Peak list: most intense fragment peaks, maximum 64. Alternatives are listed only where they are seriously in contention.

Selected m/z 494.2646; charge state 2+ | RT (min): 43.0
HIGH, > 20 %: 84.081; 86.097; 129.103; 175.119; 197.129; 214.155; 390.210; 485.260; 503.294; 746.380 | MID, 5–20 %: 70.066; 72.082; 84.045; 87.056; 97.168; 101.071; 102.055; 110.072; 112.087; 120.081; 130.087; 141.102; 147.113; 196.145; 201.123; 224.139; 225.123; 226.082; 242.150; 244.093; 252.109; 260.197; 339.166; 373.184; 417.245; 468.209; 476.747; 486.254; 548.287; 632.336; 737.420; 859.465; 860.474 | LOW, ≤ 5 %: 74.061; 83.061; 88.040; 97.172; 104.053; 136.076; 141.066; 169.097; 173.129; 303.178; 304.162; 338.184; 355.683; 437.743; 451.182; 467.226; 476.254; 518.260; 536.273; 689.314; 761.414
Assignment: QLNEISQR (confidence 99%)
Theoretical neutral mass: 986.5145 Da; Error: +0.1 ppm; Explained intensity: 62%; Residues the ladder does not order: none
Peak annotations:
mz,ion
84.045,Imm-E-H2O
86.097,Imm-L/I
87.056,Imm-N
101.071,a1+
102.055,Imm-E
112.087,Imm-R-NH3
173.129,internal IS-CO
175.119,y1+
201.123,internal IS
214.155,a2+
224.139,b2-H2O+
225.123,b2-NH3+
226.082,internal NE-H2O
242.150,b2+
244.093,internal NE
303.178,y2+
338.184,b3-H2O+
339.166,b3-NH3+
373.184,y3-NH3+
390.210,y3+
467.226,b4-H2O+
468.209,b4-NH3+
485.260,parent-H2O++
503.294,y4+
632.336,y5+
746.380,y6+
859.465,y7+
860.474,y7+ 13C

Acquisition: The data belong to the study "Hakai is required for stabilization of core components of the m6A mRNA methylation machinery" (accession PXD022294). Sample source (organism): Drosophila melanogaster. Sample details: strain: S2R+; material: cells; genotype: control knockdown (lacZ dsRNA). Proteins were digested with trypsin. The instrument was Q Exactive Plus, and the fragmentation method was HCD.